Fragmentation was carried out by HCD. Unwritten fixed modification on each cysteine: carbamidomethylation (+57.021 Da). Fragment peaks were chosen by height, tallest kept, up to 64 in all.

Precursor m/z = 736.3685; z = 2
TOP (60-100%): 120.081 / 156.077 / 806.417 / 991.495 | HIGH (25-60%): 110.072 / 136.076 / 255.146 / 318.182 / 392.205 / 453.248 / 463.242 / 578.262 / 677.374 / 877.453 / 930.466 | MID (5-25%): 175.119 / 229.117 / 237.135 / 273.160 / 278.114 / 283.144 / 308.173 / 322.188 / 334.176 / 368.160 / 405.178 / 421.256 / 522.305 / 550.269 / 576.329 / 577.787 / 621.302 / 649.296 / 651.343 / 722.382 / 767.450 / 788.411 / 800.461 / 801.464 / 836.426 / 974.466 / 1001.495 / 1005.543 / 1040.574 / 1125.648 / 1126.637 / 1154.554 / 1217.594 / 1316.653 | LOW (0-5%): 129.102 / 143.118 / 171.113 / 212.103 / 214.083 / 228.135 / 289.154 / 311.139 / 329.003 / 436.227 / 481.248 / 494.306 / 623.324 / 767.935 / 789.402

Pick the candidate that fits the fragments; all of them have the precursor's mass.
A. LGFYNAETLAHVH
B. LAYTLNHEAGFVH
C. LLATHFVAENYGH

Option: A; peptide: LGFYNAETLAHVH. Matching b and y ions: 15 for A, 4 for B and 2 for C.

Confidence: 0.99
Peak labels: {"156.077": "y1", "255.146": "y2", "392.205": "y3", "463.242": "y4", "576.329": "y5", "677.374": "y6", "806.417": "y7", "877.453": "y8", "991.495": "y9", "1154.554": "y10", "577.787": "y10++", "171.113": "b2", "318.182": "b3", "481.248": "b4", "1217.594": "b11", "237.135": "y2-H2O", "788.411": "y7-H2O", "974.466": "y9-NH3", "578.262": "b5-NH3", "649.296": "b6-NH3", "143.118": "a2", "453.248": "a4", "278.114": "internal YN", "283.144": "internal FY-CO", "308.173": "internal AHV", "311.139": "internal FY", "322.188": "internal LAH", "368.160": "internal GFY", "421.256": "internal LAHV", "110.072": "H immonium", "120.081": "F immonium", "136.076": "Y immonium"}